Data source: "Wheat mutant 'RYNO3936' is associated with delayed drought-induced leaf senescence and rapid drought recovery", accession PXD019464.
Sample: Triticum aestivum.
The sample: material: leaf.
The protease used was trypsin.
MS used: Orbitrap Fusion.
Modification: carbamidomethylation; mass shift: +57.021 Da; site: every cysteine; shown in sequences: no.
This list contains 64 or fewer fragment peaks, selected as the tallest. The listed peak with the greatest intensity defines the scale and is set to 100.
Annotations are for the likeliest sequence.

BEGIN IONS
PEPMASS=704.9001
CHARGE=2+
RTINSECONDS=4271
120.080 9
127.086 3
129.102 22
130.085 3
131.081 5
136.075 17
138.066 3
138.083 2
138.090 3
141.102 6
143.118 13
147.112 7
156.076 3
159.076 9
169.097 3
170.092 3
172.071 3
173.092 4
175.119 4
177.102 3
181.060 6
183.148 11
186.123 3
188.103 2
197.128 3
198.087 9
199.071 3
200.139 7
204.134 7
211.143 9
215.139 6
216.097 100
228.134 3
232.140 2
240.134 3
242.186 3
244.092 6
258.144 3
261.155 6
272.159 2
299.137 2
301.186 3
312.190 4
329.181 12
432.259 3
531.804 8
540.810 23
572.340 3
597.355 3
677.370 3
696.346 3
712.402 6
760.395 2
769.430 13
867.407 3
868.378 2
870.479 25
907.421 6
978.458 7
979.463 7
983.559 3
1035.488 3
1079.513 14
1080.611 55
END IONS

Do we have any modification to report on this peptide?
No reportable modification.

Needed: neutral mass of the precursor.
1407.786 Da = 2 × (m/z − 1.00728).

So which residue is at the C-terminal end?
Residue: arginine (R).

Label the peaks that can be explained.
216.097 [b2], 1080.611 [y11], 870.479 [y9], 540.810 [y11 2+], 769.430 [y8], 329.181 [b3], 183.148 [internal IP-CO], 198.087 [b2-H2O], 159.076 [internal TG], 211.143 [internal IP], 531.804 [y11-H2O 2+], 712.402 [y7], 215.139 [internal LT], 131.081 [internal TG-CO], 175.119 [y1], 312.190 [internal PLT], 301.186 [a3], 983.559 [y10], 597.355 [y12 2+], 197.128 [internal LT-H2O], 199.071 [b2-NH3], 188.103 [a2], 272.159 [internal LTG], 232.140 [y2]

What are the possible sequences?
1. SQIPLTGPNAVVGR [99%]

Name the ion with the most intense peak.
The ion b2 gives the peak at m/z 216.097; it corresponds to the first 2 residues (SQ), charge 1+.

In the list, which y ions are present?
y1, y2, y7, y8, y9, y10, y11 and y12.